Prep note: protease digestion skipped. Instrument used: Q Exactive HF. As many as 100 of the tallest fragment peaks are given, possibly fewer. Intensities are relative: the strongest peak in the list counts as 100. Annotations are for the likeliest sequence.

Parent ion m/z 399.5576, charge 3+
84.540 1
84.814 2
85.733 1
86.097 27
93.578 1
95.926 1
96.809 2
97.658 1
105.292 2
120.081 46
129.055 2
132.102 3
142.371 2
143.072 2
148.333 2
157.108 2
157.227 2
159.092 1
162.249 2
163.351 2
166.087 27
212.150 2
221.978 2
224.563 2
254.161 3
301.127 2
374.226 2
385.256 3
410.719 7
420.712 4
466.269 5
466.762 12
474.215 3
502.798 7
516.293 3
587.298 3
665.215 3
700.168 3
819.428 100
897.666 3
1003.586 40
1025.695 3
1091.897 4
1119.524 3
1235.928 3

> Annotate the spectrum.
y1 = 166.087, b2 = 254.161, b6 = 819.428, b7^2 = 466.762, b8^2 = 516.293, imm(L/I) = 86.097, imm(F) = 120.081

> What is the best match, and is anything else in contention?
* RPFFRDIVF	98%

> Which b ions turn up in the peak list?
b2, b6, b7 and b8.

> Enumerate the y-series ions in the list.
y1.